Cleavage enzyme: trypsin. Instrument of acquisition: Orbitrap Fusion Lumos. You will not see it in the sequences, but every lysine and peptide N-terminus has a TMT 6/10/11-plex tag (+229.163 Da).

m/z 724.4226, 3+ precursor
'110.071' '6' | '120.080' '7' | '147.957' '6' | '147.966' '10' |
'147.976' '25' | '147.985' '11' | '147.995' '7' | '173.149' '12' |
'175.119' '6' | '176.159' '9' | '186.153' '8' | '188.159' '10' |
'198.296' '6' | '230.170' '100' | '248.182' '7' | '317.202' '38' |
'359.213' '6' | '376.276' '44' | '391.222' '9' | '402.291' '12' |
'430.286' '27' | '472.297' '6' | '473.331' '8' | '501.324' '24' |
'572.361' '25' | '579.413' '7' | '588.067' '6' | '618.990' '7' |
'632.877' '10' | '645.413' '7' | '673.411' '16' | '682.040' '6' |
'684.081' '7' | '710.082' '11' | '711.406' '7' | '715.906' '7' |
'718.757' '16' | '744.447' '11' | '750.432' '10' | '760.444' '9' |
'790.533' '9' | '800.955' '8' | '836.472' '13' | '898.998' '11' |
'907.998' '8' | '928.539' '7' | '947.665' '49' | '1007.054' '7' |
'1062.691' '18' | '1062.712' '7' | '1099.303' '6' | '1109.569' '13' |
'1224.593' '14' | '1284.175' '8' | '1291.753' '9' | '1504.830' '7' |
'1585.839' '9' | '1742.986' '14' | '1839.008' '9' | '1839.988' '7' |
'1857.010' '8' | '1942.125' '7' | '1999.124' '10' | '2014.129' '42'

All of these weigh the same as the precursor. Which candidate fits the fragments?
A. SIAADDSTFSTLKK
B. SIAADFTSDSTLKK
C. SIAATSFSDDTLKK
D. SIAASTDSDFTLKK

(C)

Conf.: confident
Marked peaks: imm(F) at 120.080 | intact tag at 230.170 | b1 at 317.202 | y1 at 376.276 | a2 at 402.291 | b2 at 430.286 | a3 at 473.331 | b3 at 501.324 | b4 at 572.361 | y7²⁺ at 632.877 | a5 at 645.413 | b5 at 673.411 | b6 at 760.444 | y4 at 947.665 | y5 at 1062.691 | b9 at 1109.569 | b10 at 1224.593